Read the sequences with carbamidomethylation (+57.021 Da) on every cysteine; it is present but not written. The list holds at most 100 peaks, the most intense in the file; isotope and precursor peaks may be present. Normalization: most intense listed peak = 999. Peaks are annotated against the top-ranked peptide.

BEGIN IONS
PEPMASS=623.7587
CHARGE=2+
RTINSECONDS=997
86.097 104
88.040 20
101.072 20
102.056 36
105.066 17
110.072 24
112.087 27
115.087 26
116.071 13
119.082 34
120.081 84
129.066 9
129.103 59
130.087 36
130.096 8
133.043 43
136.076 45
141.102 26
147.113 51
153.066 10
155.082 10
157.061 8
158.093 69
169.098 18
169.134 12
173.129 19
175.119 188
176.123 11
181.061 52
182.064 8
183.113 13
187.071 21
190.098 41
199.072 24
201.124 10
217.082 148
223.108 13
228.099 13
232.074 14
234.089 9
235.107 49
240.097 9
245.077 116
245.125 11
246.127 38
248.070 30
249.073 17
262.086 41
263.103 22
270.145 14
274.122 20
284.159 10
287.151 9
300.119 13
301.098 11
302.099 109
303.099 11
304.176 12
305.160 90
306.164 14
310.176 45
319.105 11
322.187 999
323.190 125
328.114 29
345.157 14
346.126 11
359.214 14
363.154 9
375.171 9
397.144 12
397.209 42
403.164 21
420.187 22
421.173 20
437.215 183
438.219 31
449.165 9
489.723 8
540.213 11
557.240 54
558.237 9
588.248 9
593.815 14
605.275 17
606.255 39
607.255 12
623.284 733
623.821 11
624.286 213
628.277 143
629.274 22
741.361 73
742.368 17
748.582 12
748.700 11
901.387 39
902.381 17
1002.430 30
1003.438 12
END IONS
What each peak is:
  86.097 immonium L/I
  88.040 a1
  102.056 immonium E
  129.103 y1-H2O
  130.087 y1-NH3
  133.043 immonium C(cam)
  136.076 immonium Y
  147.113 y1
  217.082 a2
  245.077 b2
  301.098 internal ACS-H2O
  310.176 y2
  319.105 internal ACS
  328.114 b3-H2O
  345.157 internal CIA
  346.126 b3
  375.171 internal TCI
  397.209 y3
  540.213 y4-NH3
  557.240 y4
  628.277 y5
  741.361 y6
  742.368 y6 iso1
  901.387 y7
  1002.430 y8
  1003.438 y8 iso1
Ranking:
#1 DETCIACSYK, 0.99
PTMs: only the fixed ones
Calculated monoisotopic mass: 1245.5006 Da
Bonds covered: 8 of 9
Source protein: Pyruvate kinase (PF3D7_0626800, C6KTA4)

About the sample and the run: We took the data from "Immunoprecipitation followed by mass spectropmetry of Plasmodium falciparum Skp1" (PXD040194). Origin (species): Plasmodium falciparum 3D7. Digested with trypsin. The peptide ions were fragmented by HCD; the mass spectrometer was Q Exactive HF.